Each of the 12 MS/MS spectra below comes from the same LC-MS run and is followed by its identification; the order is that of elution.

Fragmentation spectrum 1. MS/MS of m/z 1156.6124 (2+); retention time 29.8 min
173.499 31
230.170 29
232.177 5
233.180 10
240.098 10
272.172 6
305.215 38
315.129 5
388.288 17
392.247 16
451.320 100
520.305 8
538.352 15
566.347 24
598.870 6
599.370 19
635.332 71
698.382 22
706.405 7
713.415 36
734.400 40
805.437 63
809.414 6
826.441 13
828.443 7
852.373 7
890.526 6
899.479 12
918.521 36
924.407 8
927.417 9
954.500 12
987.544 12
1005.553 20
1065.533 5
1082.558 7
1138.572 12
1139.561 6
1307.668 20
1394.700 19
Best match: [TMTpro]-SQDVAISPQQQQC[Carbamidomethyl]SK[TMTpro] [99%]
Precursor mass error: +0.7 ppm
What each peak is:
173.499 31 ?
230.170 29 ?
232.177 5 ?
233.180 10 ?
240.098 10 ?
272.172 6 ?
305.215 38 tag ion
315.129 5 ?
388.288 17 ?
392.247 16 b1
451.320 100 y1
520.305 8 b2
538.352 15 y2
566.347 24 ?
598.870 6 ?
599.370 19 ?
635.332 71 b3
698.382 22 y3
706.405 7 a4
713.415 36 ?
734.400 40 b4
805.437 63 b5
809.414 6 y4-17
826.441 13 y4
828.443 7 ?
852.373 7 ?
890.526 6 a6
899.479 12 ?
918.521 36 b6
924.407 8 ?
927.417 9 ?
954.500 12 y5
987.544 12 b7-18
1005.553 20 b7
1065.533 5 y6-17
1082.558 7 y6
1138.572 12 ?
1139.561 6 ?
1307.668 20 y8
1394.700 19 y9

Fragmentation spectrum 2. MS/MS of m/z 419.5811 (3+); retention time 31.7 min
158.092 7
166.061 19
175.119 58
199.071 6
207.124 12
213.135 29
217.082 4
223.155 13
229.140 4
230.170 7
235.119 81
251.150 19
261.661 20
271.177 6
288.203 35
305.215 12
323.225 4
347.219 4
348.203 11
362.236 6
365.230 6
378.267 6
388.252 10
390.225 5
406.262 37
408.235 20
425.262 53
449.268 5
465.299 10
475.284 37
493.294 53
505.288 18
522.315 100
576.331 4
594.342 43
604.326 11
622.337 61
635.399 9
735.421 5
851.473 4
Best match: [TMTpro]-TSELPHLR [99%]
Precursor mass error: +0.4 ppm | Taxon: Rattus norvegicus
What each peak is:
158.092 7 y1-17
166.061 19 ?
175.119 58 y1
199.071 6 SE-18 internal
207.124 12 PH-28 internal
213.135 29 y3^2
217.082 4 SE internal
223.155 13 HL-28 internal
229.140 4 ?
230.170 7 ?
235.119 81 PH internal
251.150 19 HL internal
261.661 20 y4^2
271.177 6 y2-17
288.203 35 y2
305.215 12 tag ion
323.225 4 ?
347.219 4 ?
348.203 11 LPH internal
362.236 6 ?
365.230 6 ?
378.267 6 a1
388.252 10 ?
390.225 5 ?
406.262 37 b1
408.235 20 y3-17
425.262 53 y3
449.268 5 ?
465.299 10 a2
475.284 37 b2-18
493.294 53 b2
505.288 18 y4-17
522.315 100 y4
576.331 4 ?
594.342 43 a3
604.326 11 b3-18
622.337 61 b3
635.399 9 y5
735.421 5 b4
851.473 4 y7

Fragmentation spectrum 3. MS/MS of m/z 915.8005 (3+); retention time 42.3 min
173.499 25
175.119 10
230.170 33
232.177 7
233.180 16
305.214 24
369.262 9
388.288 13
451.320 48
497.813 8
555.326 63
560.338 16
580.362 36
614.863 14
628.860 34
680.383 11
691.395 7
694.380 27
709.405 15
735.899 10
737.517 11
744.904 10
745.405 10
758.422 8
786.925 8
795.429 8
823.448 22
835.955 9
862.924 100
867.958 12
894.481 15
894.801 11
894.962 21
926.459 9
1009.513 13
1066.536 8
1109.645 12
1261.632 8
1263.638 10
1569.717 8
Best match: [TMTpro]-K[TMTpro]QEDFMTTM[Oxidation]DANEEK[TMTpro] [99%]
Precursor mass error: -0.8 ppm | Taxon: Rattus norvegicus
What each peak is:
173.499 25 ?
175.119 10 ?
230.170 33 ?
232.177 7 ?
233.180 16 ?
305.214 24 tag ion
369.262 9 b1^2
388.288 13 ?
451.320 48 y1
497.813 8 b3^2
555.326 63 b4^2
560.338 16 ?
580.362 36 y2
614.863 14 ?
628.860 34 b5^2
680.383 11 ?
691.395 7 y3-18
694.380 27 b6^2
709.405 15 y3
735.899 10 b7-18^2
737.517 11 b1
744.904 10 b7^2
745.405 10 b7^2 iso1
758.422 8 ?
786.925 8 ?
795.429 8 b8^2
823.448 22 y4
835.955 9 ?
862.924 100 ?
867.958 12 ?
894.481 15 y5
894.801 11 ?
894.962 21 ?
926.459 9 b10^2
1009.513 13 y6
1066.536 8 ?
1109.645 12 b4
1261.632 8 ?
1263.638 10 ?
1569.717 8 ?

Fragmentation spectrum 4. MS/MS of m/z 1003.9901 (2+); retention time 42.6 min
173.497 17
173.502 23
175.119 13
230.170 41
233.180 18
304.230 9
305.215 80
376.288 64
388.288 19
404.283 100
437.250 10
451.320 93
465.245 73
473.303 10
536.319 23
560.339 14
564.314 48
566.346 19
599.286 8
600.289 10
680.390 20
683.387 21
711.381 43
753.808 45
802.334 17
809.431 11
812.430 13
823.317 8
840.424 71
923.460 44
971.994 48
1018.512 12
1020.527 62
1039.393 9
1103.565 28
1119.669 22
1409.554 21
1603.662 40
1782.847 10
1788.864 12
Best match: [TMTpro]-C[Carbamidomethyl]VFEM[Oxidation]PNENDK[TMTpro] [99%]
Precursor mass error: -3.9 ppm | Taxon: Rattus norvegicus
What each peak is:
173.497 17 ?
173.502 23 ?
175.119 13 ?
230.170 41 ?
233.180 18 ?
304.230 9 ?
305.215 80 tag ion
376.288 64 ?
388.288 19 ?
404.283 100 ?
437.250 10 a1
451.320 93 y1
465.245 73 b1
473.303 10 ?
536.319 23 a2
560.339 14 ?
564.314 48 b2
566.346 19 y2
599.286 8 ?
600.289 10 ?
680.390 20 y3
683.387 21 a3
711.381 43 b3
753.808 45 ?
802.334 17 ?
809.431 11 y4
812.430 13 a4
823.317 8 ?
840.424 71 b4
923.460 44 b5-64
971.994 48 precursor-64^2
1018.512 12 ?
1020.527 62 y6
1039.393 9 ?
1103.565 28 y7-64
1119.669 22 ?
1409.554 21 ?
1603.662 40 ?
1782.847 10 ?
1788.864 12 ?

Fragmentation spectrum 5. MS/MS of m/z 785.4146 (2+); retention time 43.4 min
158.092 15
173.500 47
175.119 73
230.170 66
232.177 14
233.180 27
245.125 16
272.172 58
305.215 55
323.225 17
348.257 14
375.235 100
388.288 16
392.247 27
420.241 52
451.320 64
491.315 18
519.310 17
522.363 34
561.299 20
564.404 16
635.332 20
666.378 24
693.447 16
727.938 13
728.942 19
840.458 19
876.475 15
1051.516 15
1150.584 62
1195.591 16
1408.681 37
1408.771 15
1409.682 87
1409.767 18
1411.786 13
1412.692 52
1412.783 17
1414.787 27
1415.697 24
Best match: [TMTpro]-DVFSQQADLSR [99%]
Precursor mass error: +1.7 ppm | Taxon: Rattus norvegicus
What each peak is:
158.092 15 y1-17
173.500 47 ?
175.119 73 y1
230.170 66 ?
232.177 14 ?
233.180 27 ?
245.125 16 y2-17
272.172 58 ?
305.215 55 tag ion
323.225 17 ?
348.257 14 ?
375.235 100 y3
388.288 16 ?
392.247 27 a1
420.241 52 b1
451.320 64 ?
491.315 18 a2
519.310 17 b2
522.363 34 ?
561.299 20 y5
564.404 16 ?
635.332 20 ?
666.378 24 b3
693.447 16 ?
727.938 13 ?
728.942 19 ?
840.458 19 ?
876.475 15 ?
1051.516 15 y9
1150.584 62 y10
1195.591 16 b8
1408.681 37 ?
1408.771 15 ?
1409.682 87 ?
1409.767 18 ?
1411.786 13 ?
1412.692 52 ?
1412.783 17 ?
1414.787 27 ?
1415.697 24 ?

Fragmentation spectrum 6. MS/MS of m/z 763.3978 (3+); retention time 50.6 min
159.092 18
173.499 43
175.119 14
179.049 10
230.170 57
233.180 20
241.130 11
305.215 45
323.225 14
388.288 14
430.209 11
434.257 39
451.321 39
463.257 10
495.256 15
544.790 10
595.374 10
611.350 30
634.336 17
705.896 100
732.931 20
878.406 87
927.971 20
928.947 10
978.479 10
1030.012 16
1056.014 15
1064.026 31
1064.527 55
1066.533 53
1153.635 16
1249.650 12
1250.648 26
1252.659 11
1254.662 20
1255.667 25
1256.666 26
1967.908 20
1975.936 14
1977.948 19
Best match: [TMTpro]-EAEEDTRPFNALC[Carbamidomethyl]K[TMTpro] [90%]
Precursor mass error: -2.1 ppm
What each peak is:
159.092 18 ?
173.499 43 ?
175.119 14 ?
179.049 10 ?
230.170 57 ?
233.180 20 ?
241.130 11 ?
305.215 45 tag ion
323.225 14 ?
388.288 14 ?
430.209 11 PFNA internal
434.257 39 b1
451.321 39 y1
463.257 10 ?
495.256 15 ?
544.790 10 ?
595.374 10 ?
611.350 30 y2
634.336 17 b3
705.896 100 y9^2
732.931 20 ?
878.406 87 b5
927.971 20 y13^2
928.947 10 ?
978.479 10 ?
1030.012 16 ?
1056.014 15 ?
1064.026 31 ?
1064.527 55 ?
1066.533 53 ?
1153.635 16 y7
1249.650 12 ?
1250.648 26 ?
1252.659 11 ?
1254.662 20 ?
1255.667 25 ?
1256.666 26 ?
1967.908 20 ?
1975.936 14 ?
1977.948 19 ?

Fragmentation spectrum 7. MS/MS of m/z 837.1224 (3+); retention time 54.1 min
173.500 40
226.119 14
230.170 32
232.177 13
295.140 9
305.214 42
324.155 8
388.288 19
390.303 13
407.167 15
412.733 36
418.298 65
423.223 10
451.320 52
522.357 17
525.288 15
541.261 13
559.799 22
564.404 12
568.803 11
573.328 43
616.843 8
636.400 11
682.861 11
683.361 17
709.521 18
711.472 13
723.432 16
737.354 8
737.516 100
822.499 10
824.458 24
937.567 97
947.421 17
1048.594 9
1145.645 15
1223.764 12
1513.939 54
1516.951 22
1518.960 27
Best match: [TMTpro]-IPHGDPQSLDPPEVSNAK[TMTpro] [99%]
Precursor mass error: -0.6 ppm | Taxon: Rattus norvegicus
What each peak is:
173.500 40 ?
226.119 14 ?
230.170 32 ?
232.177 13 ?
295.140 9 ?
305.214 42 tag ion
324.155 8 PPE internal
388.288 19 ?
390.303 13 a1
407.167 15 PHGD internal
412.733 36 b5^2
418.298 65 b1
423.223 10 LDPP internal
451.320 52 y1
522.357 17 y2
525.288 15 b7^2
541.261 13 PQSLD internal
559.799 22 b8-18^2
564.404 12 ?
568.803 11 b8^2
573.328 43 y8^2
616.843 8 ?
636.400 11 y3
682.861 11 b10^2
683.361 17 b10^2 iso1
709.521 18 ?
711.472 13 ?
723.432 16 y4
737.354 8 ?
737.516 100 ?
822.499 10 y5
824.458 24 b5
937.567 97 ?
947.421 17 ?
1048.594 9 y7
1145.645 15 y8
1223.764 12 ?
1513.939 54 ?
1516.951 22 ?
1518.960 27 ?

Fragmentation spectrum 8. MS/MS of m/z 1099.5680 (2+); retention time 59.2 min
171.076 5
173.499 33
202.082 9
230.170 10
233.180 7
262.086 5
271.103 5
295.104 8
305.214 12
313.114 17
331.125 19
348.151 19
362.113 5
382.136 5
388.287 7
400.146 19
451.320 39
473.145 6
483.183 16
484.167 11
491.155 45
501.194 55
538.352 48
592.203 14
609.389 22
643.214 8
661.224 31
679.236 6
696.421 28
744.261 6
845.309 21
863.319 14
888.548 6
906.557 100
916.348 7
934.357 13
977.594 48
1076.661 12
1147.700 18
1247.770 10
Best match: [Acetyl]-SSNC[Carbamidomethyl]TSTTAVAVAPLSASK[TMTpro] [99%]
Precursor mass error: -0.3 ppm | Taxon: Rattus norvegicus
What each peak is:
171.076 5 ?
173.499 33 ?
202.082 9 SN internal
230.170 10 ?
233.180 7 ?
262.086 5 C[Carbamidomethyl]T internal
271.103 5 ?
295.104 8 ?
305.214 12 tag ion
313.114 17 b3-18
331.125 19 b3
348.151 19 ?
362.113 5 SNC[Carbamidomethyl] internal
382.136 5 ?
388.287 7 ?
400.146 19 ?
451.320 39 y1
473.145 6 b4-18
483.183 16 ?
484.167 11 ?
491.155 45 b4
501.194 55 ?
538.352 48 y2
592.203 14 b5
609.389 22 y3
643.214 8 ?
661.224 31 b6-18
679.236 6 b6
696.421 28 y4
744.261 6 ?
845.309 21 ?
863.319 14 b8-18
888.548 6 y6-18
906.557 100 y6
916.348 7 ?
934.357 13 b9-18
977.594 48 y7
1076.661 12 y8
1147.700 18 y9
1247.770 10 ?

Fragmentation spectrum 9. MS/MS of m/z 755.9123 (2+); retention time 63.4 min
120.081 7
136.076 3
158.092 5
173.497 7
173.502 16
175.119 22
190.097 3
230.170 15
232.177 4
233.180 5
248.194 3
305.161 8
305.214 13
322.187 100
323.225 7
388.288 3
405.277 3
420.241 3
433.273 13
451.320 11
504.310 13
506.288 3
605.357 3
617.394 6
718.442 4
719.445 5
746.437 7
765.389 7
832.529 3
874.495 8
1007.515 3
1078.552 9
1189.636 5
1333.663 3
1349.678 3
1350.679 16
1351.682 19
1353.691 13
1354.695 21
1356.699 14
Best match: [TMTpro]-QALEQISDFR [99%]
Precursor mass error: -0.8 ppm | Taxon: Rattus norvegicus
What each peak is:
120.081 7 immonium F
136.076 3 ?
158.092 5 y1-17
173.497 7 ?
173.502 16 ?
175.119 22 y1
190.097 3 ?
230.170 15 ?
232.177 4 ?
233.180 5 ?
248.194 3 ?
305.161 8 y2-17
305.214 13 tag ion
322.187 100 y2
323.225 7 ?
388.288 3 ?
405.277 3 a1
420.241 3 ?
433.273 13 b1
451.320 11 ?
504.310 13 b2
506.288 3 ?
605.357 3 ?
617.394 6 b3
718.442 4 a4
719.445 5 ?
746.437 7 b4
765.389 7 y6
832.529 3 ?
874.495 8 b5
1007.515 3 y8
1078.552 9 y9
1189.636 5 b8
1333.663 3 ?
1349.678 3 ?
1350.679 16 ?
1351.682 19 ?
1353.691 13 ?
1354.695 21 ?
1356.699 14 ?

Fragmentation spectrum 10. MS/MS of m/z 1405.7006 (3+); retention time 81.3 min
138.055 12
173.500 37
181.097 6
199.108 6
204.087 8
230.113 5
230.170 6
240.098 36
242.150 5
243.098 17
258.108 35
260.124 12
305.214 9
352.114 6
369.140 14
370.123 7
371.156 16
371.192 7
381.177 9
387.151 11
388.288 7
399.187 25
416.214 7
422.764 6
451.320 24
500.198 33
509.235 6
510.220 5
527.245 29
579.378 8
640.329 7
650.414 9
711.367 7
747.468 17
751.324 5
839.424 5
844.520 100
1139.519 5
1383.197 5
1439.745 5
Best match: [Acetyl]-AEQEPTAEQLAQIAAENEEDEHSVNYK[TMTpro]PPAQK[TMTpro] [90%]
Precursor mass error: -2.4 ppm | Taxon: Rattus norvegicus
What each peak is:
138.055 12 ?
173.500 37 ?
181.097 6 PT-18 internal
199.108 6 PT internal
204.087 8 ?
230.113 5 EQ-28 internal
230.170 6 ?
240.098 36 EQ-18 internal
242.150 5 QL internal
243.098 17 b2
258.108 35 EQ internal
260.124 12 ?
305.214 9 tag ion
352.114 6 ?
369.140 14 EQE-18 internal
370.123 7 ?
371.156 16 b3
371.192 7 EQL internal
381.177 9 ?
387.151 11 EQE internal
388.288 7 ?
399.187 25 EPTA internal
416.214 7 ?
422.764 6 y5^2
451.320 24 y1
500.198 33 b4
509.235 6 ?
510.220 5 ?
527.245 29 PTAEQ internal
579.378 8 y2
640.329 7 PTAEQL internal
650.414 9 y3
711.367 7 ?
747.468 17 y4
751.324 5 b7-18
839.424 5 ?
844.520 100 y5
1139.519 5 b10
1383.197 5 ?
1439.745 5 ?

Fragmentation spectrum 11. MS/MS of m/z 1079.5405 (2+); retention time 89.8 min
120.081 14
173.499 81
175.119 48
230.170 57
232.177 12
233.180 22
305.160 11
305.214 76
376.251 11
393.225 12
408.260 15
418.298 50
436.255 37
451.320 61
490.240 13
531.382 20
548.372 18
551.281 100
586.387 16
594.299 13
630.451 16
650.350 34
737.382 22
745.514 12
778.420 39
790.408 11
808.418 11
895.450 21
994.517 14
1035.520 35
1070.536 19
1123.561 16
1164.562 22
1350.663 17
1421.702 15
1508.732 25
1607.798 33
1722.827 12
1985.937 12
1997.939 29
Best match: [TMTpro]-MDVSASVEQEALSNAFR [99%]
Precursor mass error: -1.5 ppm
What each peak is:
120.081 14 immonium F
173.499 81 ?
175.119 48 y1
230.170 57 ?
232.177 12 ?
233.180 22 ?
305.160 11 y2-17
305.214 76 tag ion
376.251 11 ?
393.225 12 y3
408.260 15 a1
418.298 50 ?
436.255 37 b1
451.320 61 ?
490.240 13 y4-17
531.382 20 ?
548.372 18 ?
551.281 100 b2
586.387 16 ?
594.299 13 y5
630.451 16 ?
650.350 34 b3
737.382 22 b4
745.514 12 ?
778.420 39 y7
790.408 11 b5-18
808.418 11 b5
895.450 21 b6
994.517 14 b7
1035.520 35 y9
1070.536 19 precursor-18^2
1123.561 16 b8
1164.562 22 y10
1350.663 17 y12
1421.702 15 y13
1508.732 25 y14
1607.798 33 y15
1722.827 12 y16
1985.937 12 ?
1997.939 29 ?

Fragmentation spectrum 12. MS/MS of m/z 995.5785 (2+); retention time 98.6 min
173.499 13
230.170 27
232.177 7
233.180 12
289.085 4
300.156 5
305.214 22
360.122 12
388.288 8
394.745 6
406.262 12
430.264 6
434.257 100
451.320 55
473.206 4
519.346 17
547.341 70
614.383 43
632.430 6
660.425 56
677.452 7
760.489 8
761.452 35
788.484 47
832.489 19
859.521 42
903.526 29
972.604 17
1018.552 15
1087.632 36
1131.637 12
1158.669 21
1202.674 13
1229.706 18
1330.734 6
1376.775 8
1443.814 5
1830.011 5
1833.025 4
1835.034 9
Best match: [TMTpro]-EILQALDAAFYK[TMTpro] [99%]
Precursor mass error: -0.4 ppm | Taxon: Rattus norvegicus
What each peak is:
173.499 13 ?
230.170 27 ?
232.177 7 ?
233.180 12 ?
289.085 4 ?
300.156 5 ALD internal
305.214 22 tag ion
360.122 12 ?
388.288 8 ?
394.745 6 ?
406.262 12 a1
430.264 6 ?
434.257 100 b1
451.320 55 y1
473.206 4 ?
519.346 17 a2
547.341 70 b2
614.383 43 y2
632.430 6 a3
660.425 56 b3
677.452 7 ?
760.489 8 a4
761.452 35 y3
788.484 47 b4
832.489 19 y4
859.521 42 b5
903.526 29 y5
972.604 17 b6
1018.552 15 y6
1087.632 36 b7
1131.637 12 y7
1158.669 21 b8
1202.674 13 y8
1229.706 18 b9
1330.734 6 y9
1376.775 8 b10
1443.814 5 y10
1830.011 5 ?
1833.025 4 ?
1835.034 9 ?

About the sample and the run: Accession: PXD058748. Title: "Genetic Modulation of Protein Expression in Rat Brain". Organism of origin: Rattus norvegicus. Experimental condition: material: whole brain. Digestion: trypsin. Instrument: Orbitrap Fusion, HCD.